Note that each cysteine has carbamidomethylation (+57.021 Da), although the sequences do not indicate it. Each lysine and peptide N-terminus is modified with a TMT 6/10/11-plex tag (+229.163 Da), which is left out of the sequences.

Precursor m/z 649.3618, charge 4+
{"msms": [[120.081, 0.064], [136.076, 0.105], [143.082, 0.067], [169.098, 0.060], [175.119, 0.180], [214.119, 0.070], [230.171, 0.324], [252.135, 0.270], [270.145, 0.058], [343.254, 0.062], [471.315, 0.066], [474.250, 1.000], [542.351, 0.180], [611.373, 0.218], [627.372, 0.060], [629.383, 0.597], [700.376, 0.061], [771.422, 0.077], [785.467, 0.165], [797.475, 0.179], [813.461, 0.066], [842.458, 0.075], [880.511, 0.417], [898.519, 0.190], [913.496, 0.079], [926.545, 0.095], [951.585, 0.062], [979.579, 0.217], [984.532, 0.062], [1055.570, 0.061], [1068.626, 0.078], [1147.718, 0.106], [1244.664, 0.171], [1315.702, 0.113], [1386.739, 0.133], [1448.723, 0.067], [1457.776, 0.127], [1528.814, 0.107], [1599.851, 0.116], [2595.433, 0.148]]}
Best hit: RGPCIIYNEDNGIIKAFR
Match probability: 0.90
PTMs: only the fixed ones | Monoisotopic mass: 2593.4205 Da | Precursor mass error: -0.9 ppm | Bond coverage: 5 of 17 | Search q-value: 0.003
What each peak is: 175.12 is y1, 1147.72 is y8, 700.38 is b4, 813.46 is b5, 926.55 is b6, 785.47 is a5, 120.08 is imm. F, 136.08 is imm. Y, 230.17 is intact tag

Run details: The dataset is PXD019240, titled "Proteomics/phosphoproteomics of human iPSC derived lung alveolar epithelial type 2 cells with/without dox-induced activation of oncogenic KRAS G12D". Sample source (organism): Homo sapiens. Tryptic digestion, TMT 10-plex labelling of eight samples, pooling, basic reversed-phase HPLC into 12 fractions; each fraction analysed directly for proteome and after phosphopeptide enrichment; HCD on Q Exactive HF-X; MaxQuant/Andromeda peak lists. Sample details: strain: iPSC line with NKX2-1 GFP and SFTPC tdTomato reporters; material: iPSC-derived alveolar epithelial type 2 cells; genotype: doxycycline-inducible KRAS G12D in AAVS1; extract: whole proteome; tmt mix: doxycycline vs vehicle. The proteins underwent trypsin digestion. The spectra were recorded on Q Exactive HF-X. Fragments with a clear isotope pattern were recalculated as singly charged ions.